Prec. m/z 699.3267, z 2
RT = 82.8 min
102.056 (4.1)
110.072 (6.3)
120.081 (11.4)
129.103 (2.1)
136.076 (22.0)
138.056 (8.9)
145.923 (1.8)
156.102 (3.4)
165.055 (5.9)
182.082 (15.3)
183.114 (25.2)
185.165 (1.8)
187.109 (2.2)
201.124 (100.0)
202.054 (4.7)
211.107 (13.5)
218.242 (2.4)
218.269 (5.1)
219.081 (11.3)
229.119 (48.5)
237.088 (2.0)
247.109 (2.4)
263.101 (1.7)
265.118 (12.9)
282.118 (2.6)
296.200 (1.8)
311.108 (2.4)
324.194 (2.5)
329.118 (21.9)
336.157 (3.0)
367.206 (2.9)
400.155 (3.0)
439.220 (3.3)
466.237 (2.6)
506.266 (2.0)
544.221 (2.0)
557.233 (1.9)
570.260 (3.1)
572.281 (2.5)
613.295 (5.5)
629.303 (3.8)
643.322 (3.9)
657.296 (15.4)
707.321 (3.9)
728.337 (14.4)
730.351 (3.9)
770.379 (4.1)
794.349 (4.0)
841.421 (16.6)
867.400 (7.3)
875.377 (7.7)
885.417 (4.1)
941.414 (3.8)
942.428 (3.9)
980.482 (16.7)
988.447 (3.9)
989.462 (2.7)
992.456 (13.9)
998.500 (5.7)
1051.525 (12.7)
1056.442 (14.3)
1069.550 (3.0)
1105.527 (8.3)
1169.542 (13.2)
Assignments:
182.082,y_1
329.118,y_2
400.155,y_3
570.260,y_5
707.321,y_6
794.349,y_7
941.414,y_8
1056.442,y_9
1169.542,y_10
229.119,b_2
885.417,b_8
998.500,b_9
1069.550,b_10
265.118,y_2-64
311.108,y_2-18
336.157,y_3-64
506.266,y_5-64
643.322,y_6-64
730.351,y_7-64
992.456,y_9-64
211.107,b_2-18
324.194,b_3-18
439.220,b_4-18
867.400,b_8-18
980.482,b_9-18
1051.525,b_10-18
102.056,a_1
201.124,a_2
219.081,int AM[Oxidation]
263.101,int DF
282.118,int SHG
110.072,Imm-H
120.081,Imm-F
136.076,Imm-Y
Best candidate: EVIDFSHGLAM[Oxidation]Y
How sure: 99%
Calculated mass: 1396.6333 Da | Mass error: +4.0 ppm | Matched intensity: 70% | Backbone bonds with an ion: 10 of 11 | Protein: Alpha/beta hydrolase domain-containing protein 17C (ABHD17C, Q6PCB6) | Taxon: Homo sapiens | Neutral mass: 1396.639 Da

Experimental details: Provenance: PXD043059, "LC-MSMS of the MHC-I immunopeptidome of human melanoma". Organism of origin: Homo sapiens. Enzyme: none (no digestion step). Data were collected on orbitrap.